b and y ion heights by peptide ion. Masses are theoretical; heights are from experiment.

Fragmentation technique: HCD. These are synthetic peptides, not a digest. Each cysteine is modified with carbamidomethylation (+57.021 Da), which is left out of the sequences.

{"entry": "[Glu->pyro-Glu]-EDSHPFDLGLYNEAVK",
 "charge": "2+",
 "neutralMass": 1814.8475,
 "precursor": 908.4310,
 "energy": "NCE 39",
 "data": [[147.113,61,"y1"],[227.066,6,"b2"],[246.181,29,"y2"],[317.218,18,"y3"],[446.261,8,"y4"],[451.157,100,"b4"],[548.210,7,"b5"],[560.304,13,"y5"],[695.278,23,"b6"],[723.367,10,"y6"],[810.305,59,"b7"],[893.473,7,"y8"],[923.389,26,"b8"],[980.411,81,"b9"],[1093.495,62,"b10"],[1121.584,6,"y10"],[1256.558,17,"b11"],[1365.705,5,"y12"],[1370.601,6,"b12"]]}

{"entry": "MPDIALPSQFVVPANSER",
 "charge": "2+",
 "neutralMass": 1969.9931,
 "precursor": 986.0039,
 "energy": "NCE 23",
 "data": [[457.212,17,"b4"],[528.249,25,"b5"],[641.333,100,"b6"],[673.326,83,"y6"],[772.395,17,"y7"],[1018.532,8,"y9"],[1298.681,25,"b12"],[1330.675,75,"y12"]]}

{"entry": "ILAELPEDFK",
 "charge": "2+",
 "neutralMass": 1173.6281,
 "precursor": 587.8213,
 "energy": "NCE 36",
 "data": [[147.113,4,"y1"],[227.175,36,"b2"],[294.181,28,"y2"],[298.213,6,"b3"],[318.155,2,"y5++"],[409.208,18,"y3"],[427.255,6,"b4"],[538.251,3,"y4"],[635.304,100,"y5"],[748.388,24,"y6"],[877.430,13,"y7"],[948.467,43,"y8"],[1061.551,10,"y9"]]}